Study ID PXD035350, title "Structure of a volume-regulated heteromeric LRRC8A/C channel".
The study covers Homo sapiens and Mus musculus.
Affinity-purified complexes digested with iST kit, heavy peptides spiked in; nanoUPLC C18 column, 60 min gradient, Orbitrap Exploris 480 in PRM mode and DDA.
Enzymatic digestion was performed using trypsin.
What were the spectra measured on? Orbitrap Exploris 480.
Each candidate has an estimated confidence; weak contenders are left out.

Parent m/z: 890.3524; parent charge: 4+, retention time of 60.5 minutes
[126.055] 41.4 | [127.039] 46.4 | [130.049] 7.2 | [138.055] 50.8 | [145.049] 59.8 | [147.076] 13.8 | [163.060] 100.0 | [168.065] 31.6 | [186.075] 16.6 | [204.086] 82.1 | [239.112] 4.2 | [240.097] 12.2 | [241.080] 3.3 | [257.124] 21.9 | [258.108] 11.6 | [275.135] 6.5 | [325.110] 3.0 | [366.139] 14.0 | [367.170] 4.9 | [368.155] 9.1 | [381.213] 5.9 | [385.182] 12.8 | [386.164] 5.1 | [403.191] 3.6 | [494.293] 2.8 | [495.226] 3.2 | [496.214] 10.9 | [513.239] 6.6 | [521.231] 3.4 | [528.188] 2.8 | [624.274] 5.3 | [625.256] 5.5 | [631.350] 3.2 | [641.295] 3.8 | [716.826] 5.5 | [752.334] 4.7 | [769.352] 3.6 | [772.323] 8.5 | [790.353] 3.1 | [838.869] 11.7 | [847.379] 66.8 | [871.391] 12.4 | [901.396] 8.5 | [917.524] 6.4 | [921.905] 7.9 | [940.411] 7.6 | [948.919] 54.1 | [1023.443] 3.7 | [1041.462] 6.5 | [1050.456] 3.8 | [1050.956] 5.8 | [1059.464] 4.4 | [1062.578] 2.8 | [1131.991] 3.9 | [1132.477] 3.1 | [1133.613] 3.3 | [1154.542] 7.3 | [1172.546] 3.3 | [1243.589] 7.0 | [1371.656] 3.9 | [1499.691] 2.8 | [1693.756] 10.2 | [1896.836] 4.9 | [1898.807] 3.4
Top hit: NFSC(+57.02)NHTMAHLFSK with an N-glycan of composition HexNAc2Hex9 (+1864.634 Da) (unlocalised)
Confidence: probable
Precursor neutral mass: 3557.380 Da
Ions assigned:
381.213  y3
494.293  y4
631.350  y5
716.826  y12++
790.353  y13++
138.055  HexNAc fragment oxonium
168.065  HexNAc-2H2O oxonium
186.075  HexNAc-H2O oxonium
204.086  HexNAc oxonium
366.139  HexHexNAc oxonium
528.188  Hex2HexNAc oxonium
847.379  Y0++
948.919  Y1++
1050.456  Y2++
1693.756  Y0
1896.836  Y1
1050.956  Y2++ isotope